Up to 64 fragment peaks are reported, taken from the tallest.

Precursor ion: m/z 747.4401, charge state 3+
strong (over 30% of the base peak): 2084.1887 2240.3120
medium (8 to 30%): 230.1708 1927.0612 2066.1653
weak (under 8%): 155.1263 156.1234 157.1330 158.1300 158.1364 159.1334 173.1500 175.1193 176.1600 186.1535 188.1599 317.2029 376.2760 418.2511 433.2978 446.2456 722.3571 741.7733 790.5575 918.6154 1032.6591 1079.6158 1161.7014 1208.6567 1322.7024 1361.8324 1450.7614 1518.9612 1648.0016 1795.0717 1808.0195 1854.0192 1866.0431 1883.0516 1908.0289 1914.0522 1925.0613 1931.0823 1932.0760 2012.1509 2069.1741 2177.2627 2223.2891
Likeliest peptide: [TMT6plex]-SEFEK[TMT6plex]ENQK[TMT6plex]GK[TMT6plex] 90%
Modified residues: a TMT 6/10/11-plex tag on the N-terminus, a TMT 6/10/11-plex tag on K5, a TMT 6/10/11-plex tag on K9 and a TMT 6/10/11-plex tag on K11
Chemical formula: C88[13C]16H170N20[15N]4O29
Calculated mass: 2239.2984 Da
Bond coverage: 10 of 10
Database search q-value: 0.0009
From protein: Early endosome antigen 1 (EEA1, Q15075)
Residues: 874-884
Precursor neutral mass: 2239.298 Da
Stretches of unproven order: none
Annotation: 230.1708 whole tag | 317.2029 b1 | 376.2760 y1 | 418.2511 a2 | 433.2978 y2 | 446.2456 b2 | 722.3571 b4 | 741.7733 precursor-NH3 3+ | 790.5575 y3 | 918.6154 y4 | 1032.6591 y5 | 1079.6158 b5 | 1161.7014 y6 | 1208.6567 b6 | 1322.7024 b7 | 1450.7614 b8 | 1518.9612 y7 | 1648.0016 y8 | 1795.0717 y9 | 1808.0195 b9 | 2240.3120 precursor

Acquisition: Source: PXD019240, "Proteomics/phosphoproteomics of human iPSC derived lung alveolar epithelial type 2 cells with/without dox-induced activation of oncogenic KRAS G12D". Taxonomy: Homo sapiens. Conditions of this sample: strain: iPSC line with NKX2-1 GFP and SFTPC tdTomato reporters; material: iPSC-derived alveolar epithelial type 2 cells; genotype: doxycycline-inducible KRAS G12D in AAVS1; extract: whole proteome; tmt mix: doxycycline vs vehicle. The proteins were cleaved with trypsin. Instrument used: Q Exactive HF-X. Fragment m/z values are singly charged equivalents where a charge could be assigned, and as recorded otherwise.